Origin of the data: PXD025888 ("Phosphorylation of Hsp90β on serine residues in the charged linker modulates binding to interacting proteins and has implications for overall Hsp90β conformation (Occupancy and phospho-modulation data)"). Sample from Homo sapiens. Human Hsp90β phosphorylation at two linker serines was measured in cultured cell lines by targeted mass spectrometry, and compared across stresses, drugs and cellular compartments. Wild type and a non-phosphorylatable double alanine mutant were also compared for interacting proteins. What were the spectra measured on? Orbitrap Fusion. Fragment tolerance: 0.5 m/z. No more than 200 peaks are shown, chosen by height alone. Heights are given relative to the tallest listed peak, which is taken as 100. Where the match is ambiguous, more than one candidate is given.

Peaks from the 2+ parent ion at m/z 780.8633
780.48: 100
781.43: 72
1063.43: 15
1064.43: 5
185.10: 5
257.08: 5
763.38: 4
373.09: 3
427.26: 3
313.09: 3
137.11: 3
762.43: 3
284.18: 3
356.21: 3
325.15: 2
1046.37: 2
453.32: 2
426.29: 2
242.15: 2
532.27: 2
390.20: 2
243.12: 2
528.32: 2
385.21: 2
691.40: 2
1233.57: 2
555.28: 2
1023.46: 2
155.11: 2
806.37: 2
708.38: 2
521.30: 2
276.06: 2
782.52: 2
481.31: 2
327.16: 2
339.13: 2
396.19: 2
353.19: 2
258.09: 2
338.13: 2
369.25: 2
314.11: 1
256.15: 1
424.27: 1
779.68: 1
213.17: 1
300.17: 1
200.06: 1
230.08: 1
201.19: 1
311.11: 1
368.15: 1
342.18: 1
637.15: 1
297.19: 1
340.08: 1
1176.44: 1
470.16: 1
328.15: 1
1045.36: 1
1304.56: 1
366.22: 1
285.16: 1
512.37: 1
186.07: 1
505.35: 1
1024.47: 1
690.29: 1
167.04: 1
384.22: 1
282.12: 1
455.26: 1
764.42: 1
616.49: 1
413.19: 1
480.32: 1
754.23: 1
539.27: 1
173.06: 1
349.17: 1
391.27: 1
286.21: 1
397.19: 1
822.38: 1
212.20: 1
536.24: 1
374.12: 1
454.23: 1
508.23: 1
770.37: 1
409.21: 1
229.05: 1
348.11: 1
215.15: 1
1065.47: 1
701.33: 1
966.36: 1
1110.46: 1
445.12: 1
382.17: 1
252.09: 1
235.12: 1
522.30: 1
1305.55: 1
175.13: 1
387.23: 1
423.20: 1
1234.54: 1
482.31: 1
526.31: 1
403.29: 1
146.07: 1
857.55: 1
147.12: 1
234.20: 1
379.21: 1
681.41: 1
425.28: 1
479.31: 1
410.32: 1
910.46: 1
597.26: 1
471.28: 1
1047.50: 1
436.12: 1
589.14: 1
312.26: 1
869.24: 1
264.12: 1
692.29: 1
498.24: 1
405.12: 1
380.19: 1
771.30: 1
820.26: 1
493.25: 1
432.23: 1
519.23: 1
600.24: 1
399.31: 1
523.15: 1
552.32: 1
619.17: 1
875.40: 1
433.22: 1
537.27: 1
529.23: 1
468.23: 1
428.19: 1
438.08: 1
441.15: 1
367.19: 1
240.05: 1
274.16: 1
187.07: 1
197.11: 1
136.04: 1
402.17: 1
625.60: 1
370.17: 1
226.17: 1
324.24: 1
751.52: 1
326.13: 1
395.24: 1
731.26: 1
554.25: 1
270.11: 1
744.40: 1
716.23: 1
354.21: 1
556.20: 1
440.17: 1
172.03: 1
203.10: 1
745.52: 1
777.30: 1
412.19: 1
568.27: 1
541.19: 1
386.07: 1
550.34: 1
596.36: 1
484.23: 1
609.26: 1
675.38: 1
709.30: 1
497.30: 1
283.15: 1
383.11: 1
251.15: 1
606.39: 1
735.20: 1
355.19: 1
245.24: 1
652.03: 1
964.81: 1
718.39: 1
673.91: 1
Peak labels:
* 155.11 = y1
* 242.15 = y2
* 356.21 = y3
* 427.26 = y4
* 528.32 = y5
* 691.40 = y6
* 806.37 = y7
* 1063.43 = y9
* 532.27 = y9(2+)
* 1176.44 = y10
* 1233.57 = y11
* 257.08 = b3
* 328.15 = b4
* 385.21 = b5
* 498.24 = b6
* 137.11 = y1-H2O
* 409.21 = y4-H2O
* 311.11 = b4-NH3
* 368.15 = b5-NH3
* 480.32 = b6-H2O
* 481.31 = b6-NH3
* 300.17 = a4
* 136.04 = imm. Y
* 386.07 = b5 M+1
* 428.19 = y4 M+1
* 529.23 = y5 M+1
* 692.29 = y6 M+1
* 1064.43 = y9 M+1
* 1234.54 = y11 M+1
ID: AGQAGLPC(cam)DYTANSK(+8) (99%)
Modifications: carbamidomethylation on C8 and a heavy SILAC label on K15; Elemental formula: C58[13C]6H101N17[15N]2O24S; Monoisotopic mass: 1559.7130 Da; Precursor error: -0.6 ppm; Backbone bonds with an ion: 11 of 14; Protein: Major centromere autoantigen B (CENPB, P07199); Residues whose order the peaks leave open: A1-Q3, P7-C8